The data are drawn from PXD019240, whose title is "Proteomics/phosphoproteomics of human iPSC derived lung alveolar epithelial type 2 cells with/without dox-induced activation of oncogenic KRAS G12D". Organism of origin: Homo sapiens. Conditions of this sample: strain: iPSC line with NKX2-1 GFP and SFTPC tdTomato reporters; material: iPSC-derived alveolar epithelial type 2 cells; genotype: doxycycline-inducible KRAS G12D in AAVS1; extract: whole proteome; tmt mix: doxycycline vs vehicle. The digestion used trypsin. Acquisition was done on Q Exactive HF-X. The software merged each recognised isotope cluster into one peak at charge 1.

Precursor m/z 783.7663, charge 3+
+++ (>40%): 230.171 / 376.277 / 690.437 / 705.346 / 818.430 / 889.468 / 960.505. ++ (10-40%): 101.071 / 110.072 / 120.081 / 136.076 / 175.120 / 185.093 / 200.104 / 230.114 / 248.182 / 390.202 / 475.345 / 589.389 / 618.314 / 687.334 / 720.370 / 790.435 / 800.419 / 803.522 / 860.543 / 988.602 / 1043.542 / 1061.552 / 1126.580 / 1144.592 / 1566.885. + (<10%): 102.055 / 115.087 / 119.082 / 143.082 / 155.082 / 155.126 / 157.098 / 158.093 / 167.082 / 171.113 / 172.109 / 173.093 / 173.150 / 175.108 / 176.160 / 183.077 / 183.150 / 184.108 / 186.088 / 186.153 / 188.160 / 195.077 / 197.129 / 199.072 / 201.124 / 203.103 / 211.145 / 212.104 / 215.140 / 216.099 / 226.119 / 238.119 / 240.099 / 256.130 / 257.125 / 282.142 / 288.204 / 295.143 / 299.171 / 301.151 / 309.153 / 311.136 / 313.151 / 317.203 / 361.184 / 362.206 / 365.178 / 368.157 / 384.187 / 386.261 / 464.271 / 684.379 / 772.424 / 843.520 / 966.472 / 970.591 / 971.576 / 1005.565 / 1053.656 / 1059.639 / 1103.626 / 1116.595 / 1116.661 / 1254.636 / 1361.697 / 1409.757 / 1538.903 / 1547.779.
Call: (+229.16)-C(+57.02)LDSIAATTQAQGLTNVK(+229.16) - confident
PTMs: a TMT 6/10/11-plex tag on the N-terminus, carbamidomethylation on C1 and a TMT 6/10/11-plex tag on K18
Error: -0.2 ppm
Source protein: Methyltransferase-like 26 (METTL26, Q96S19)
Location: 63-80
Species: Homo sapiens
Order not shown by the fragments: L2-D3, T9-Q10
Explained peaks:
376.28,y1
475.35,y2
589.39,y3
690.44,y4
803.52,y5
860.54,y6
988.60,y7
1059.64,y8
390.20,b1
618.31,b3
705.35,b4
818.43,b5
889.47,b6
960.51,b7
1061.55,b8
1361.70,b11
843.52,y6-17
970.59,y7-18
971.58,y7-17
687.33,b4-18
800.42,b5-18
1043.54,b8-18
1144.59,b9-18
362.21,a1
790.44,a5
115.09,internal AA-28
143.08,internal AA
155.08,internal AT-18
158.09,internal QG-28
171.11,internal GL
172.11,internal QA-28
173.09,internal AT
175.11,internal TT-28
185.09,internal TT-18
186.09,internal QG
197.13,internal LT-18
200.10,internal QA
201.12,internal SI
203.10,internal TT
212.10,internal TQ-18
215.14,internal LT
216.10,internal TN
230.11,internal TQ
257.13,internal AQG
299.17,internal QGL
301.15,internal TQA
101.07,immonium Q
230.17,intact tag